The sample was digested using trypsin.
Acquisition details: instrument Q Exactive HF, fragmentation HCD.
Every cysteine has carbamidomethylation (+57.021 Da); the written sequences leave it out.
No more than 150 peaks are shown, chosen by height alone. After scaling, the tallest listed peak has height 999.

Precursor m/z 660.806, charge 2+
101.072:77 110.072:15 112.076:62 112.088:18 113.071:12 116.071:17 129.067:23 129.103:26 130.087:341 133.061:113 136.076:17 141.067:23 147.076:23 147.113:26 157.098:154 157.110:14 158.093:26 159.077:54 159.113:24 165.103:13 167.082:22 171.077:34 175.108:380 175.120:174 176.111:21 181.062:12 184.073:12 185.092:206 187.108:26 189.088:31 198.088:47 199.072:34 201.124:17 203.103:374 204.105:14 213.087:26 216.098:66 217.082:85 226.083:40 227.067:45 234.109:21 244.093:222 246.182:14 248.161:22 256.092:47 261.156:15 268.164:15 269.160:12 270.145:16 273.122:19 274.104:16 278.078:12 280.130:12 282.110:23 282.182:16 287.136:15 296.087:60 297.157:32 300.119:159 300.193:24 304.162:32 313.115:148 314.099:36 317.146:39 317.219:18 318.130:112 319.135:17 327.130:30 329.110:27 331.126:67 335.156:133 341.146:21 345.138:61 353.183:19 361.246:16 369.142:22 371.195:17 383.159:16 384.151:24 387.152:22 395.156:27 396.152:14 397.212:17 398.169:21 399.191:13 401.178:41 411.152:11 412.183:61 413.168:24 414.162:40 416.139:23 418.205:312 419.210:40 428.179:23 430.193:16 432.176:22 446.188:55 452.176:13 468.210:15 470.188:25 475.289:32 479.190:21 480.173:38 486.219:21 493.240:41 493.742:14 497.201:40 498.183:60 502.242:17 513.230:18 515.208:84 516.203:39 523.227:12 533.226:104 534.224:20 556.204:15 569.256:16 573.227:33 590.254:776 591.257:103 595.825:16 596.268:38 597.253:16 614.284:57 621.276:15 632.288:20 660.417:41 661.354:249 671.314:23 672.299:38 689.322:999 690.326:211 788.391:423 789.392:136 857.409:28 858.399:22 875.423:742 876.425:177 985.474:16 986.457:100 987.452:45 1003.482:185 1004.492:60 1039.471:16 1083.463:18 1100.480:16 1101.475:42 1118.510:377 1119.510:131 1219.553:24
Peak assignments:
- y1, 175.12
- y2, 304.16
- y3, 418.21
- y5, 590.25
- y6, 689.32
- y8, 875.42
- y9, 1003.48
- y9 2+, 502.24
- y10, 1118.51
- y11, 1219.55
- b2, 203.10
- b3, 318.13
- b4, 446.19
- b5, 533.23
- b6, 632.29
- y1-H2O, 157.11
- y1-NH3, 158.09
- y2-NH3, 287.14
- y3-NH3, 401.18
- y5-NH3, 573.23
- y6-H2O, 671.31
- y6-NH3, 672.30
- y8-H2O, 857.41
- y8-NH3, 858.40
- y9-H2O, 985.47
- y9-NH3, 986.46
- y9-H2O 2+, 493.24
- y10-NH3, 1101.48
- b2-H2O, 185.09
- b3-H2O, 300.12
- b4-H2O, 428.18
- b5-H2O, 515.21
- b6-H2O, 614.28
- a2, 175.11
- int. VG-CO, 129.10
- int. VG, 157.10
- int. SV-CO, 159.11
- int. SV, 187.11
- int. TD-CO, 189.09
- int. QS-H2O, 198.09
- int. TD-H2O, 199.07
- int. QS, 216.10
- int. TD, 217.08
- int. DQ, 244.09
- int. DQS-H2O, 313.12
- int. DQS, 331.13
- int. VVGD, 371.20
- int. GDNE, 416.14
- int. DQSV, 430.19
- int. TDQS, 432.18
- Imm-Q, 101.07
- Imm-R-NH3, 112.09
- a2 isotope, 176.11
- b2 isotope, 204.11
- b3 isotope, 319.14
- y3 isotope, 419.21
- y9-H2O 2+ isotope, 493.74
- y5 isotope, 591.26
- y6 isotope, 690.33
- y8 isotope, 876.43
- y9-NH3 isotope, 987.45
- y9 isotope, 1004.49
- y10 isotope, 1119.51
Suggested sequence: TTDQSVVGDNER
Confidence: high, 99%
Chemical formula: C51H85N17O24 | Calculated mass: 1319.5953 Da | Matched intensity: 69% | Precursor neutral mass: 1319.597 Da